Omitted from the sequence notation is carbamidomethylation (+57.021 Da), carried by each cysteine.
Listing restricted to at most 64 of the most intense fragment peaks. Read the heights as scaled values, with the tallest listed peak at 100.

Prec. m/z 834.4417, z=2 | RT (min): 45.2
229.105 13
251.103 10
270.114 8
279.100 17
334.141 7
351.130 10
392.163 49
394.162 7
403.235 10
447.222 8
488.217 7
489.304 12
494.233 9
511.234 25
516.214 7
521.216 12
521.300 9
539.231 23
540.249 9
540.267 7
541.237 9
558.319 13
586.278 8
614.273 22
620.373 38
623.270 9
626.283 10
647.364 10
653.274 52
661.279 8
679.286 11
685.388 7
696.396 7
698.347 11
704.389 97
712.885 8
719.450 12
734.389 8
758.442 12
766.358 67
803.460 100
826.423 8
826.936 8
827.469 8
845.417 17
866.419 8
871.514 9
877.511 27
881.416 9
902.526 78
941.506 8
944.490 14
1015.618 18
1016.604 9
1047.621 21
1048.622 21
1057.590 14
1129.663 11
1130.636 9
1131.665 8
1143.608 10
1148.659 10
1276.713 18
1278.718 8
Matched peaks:
| m/z | ion |
|---|---|
| 698.35 | y6 |
| 845.42 | y7 +F |
| 944.49 | y8 +V |
| 1057.59 | y9 +L |
Possible peptides: {"ASPNQILVFSYIGMK": "90%"}
Modifications: none
Chemical formula: C77H122N18O21S
Precursor mass error: -3.8 ppm
Share of listed intensity explained: 5%
Bonds covered: 4 of 14
Source protein: TonB-dependent receptor plug (NU08_3125, A0A444VWG4)
Protein positions: 65-79
Neutral mass: 1666.869 Da
Residues whose order the peaks leave open: A1-I6, S10-K15
Apparently also in the isolation window: DYIETGLSAVVFGLGK [z=2] - b2 279.10, y6 620.37, y7 719.45, y9 877.51, y11 1047.62

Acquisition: Origin (species): Flavobacterium sp. F52. Sample conditions: strain: DSM2064 (UW101); material: whole cells; medium: minimal A medium with glucose. Proteolysis: trypsin. The peptides were measured on Orbitrap Fusion.